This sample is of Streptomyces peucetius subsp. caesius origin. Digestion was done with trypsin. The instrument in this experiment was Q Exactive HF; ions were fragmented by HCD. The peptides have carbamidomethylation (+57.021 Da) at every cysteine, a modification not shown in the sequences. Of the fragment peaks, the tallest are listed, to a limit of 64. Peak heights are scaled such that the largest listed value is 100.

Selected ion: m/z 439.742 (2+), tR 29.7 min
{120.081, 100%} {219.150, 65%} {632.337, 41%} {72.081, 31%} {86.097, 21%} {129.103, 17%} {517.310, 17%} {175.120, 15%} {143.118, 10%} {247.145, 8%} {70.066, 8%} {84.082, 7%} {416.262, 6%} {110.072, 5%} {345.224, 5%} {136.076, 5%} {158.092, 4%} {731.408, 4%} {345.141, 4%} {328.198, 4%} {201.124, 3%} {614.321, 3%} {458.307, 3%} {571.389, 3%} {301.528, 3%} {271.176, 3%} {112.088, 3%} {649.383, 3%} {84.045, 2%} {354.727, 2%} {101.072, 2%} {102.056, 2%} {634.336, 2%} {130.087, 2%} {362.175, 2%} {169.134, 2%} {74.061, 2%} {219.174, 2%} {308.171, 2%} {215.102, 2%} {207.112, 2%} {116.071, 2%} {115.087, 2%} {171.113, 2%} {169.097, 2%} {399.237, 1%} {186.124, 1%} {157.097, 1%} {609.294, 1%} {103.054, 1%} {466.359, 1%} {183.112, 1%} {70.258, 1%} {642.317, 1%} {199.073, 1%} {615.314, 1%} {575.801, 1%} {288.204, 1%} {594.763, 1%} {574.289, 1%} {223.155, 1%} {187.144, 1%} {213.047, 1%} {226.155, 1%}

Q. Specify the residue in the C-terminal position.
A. Arginine, R.

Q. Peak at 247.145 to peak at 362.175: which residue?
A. For a gap of 115.030, the match is aspartate (D), with residue mass 115.027.

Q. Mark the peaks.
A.
Imm-F 120.08
a2 219.15
y6 632.34
Imm-V 72.08
Imm-L/I 86.10
y5 517.31
y1 175.12
internal GI-CO 143.12
b2 247.15
y4 416.26
y3 345.22
y1-NH3 158.09
y7 731.41
internal DTAG 345.14
y3-NH3 328.20
y2-NH3 271.18
Imm-R-NH3 112.09
b3 362.18
Imm-T 74.06
internal VD 215.10
internal GI 171.11
y4-NH3 399.24
y6-NH3 615.31
y2 288.20

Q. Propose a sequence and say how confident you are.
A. FVDTAGIR
Reliability: 99%

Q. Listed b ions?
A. b2 and b3.

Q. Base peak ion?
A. m/z 120.081 is assigned as Imm-F, that is, the immonium ion of phenylalanine.

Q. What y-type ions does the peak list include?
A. y1, y2, y3, y4, y5, y6 and y7.

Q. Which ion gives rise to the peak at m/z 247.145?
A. The m/z 247.145 peak is b2, meaning the first 2 residues (FV), charge 1+.